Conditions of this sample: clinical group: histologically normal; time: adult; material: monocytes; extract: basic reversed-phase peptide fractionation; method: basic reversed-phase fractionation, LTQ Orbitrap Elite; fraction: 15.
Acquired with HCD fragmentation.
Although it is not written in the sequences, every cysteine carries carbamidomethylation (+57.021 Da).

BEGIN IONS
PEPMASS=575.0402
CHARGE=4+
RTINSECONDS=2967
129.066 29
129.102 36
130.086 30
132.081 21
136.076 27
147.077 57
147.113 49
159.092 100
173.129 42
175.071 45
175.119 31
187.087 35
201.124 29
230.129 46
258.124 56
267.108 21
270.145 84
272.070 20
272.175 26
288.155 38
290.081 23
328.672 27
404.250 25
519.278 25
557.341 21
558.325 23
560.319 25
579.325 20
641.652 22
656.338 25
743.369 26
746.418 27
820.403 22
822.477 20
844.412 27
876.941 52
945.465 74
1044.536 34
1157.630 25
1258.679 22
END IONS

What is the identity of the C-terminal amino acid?
It is lysine (K).

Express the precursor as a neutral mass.
The calculation (m/z − 1.00728) × 4 returns 2296.132 Da.

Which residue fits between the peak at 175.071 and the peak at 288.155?
The match is leucine or isoleucine (L/I): gap 113.084, residue mass 113.084.

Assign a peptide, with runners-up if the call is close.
{"SSLAWLDEHTLVTTSHDASVK": "almost certain"}

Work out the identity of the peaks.
129.102 = y1-H2O, 130.086 = y1-NH3, 147.077 = a2, 147.113 = y1, 159.092 = Imm-W, 173.129 = internal SL-CO, 175.071 = b2, 201.124 = internal SL, 230.129 = internal AW-CO, 258.124 = internal AW, 267.108 = internal EH, 270.145 = b3-H2O, 288.155 = b3, 328.672 = y6++, 404.250 = y4, 519.278 = y5, 656.338 = y6, 743.369 = y7, 820.403 = y15++, 844.412 = y8, 876.941 = y16++, 945.465 = y9, 1044.536 = y10

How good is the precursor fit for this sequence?
The calculated m/z is 575.0407, so the error is -0.8 ppm.

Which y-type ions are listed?
y1, y4, y5, y6, y7, y8, y9, y10, y15 and y16.

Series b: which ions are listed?
b2 and b3.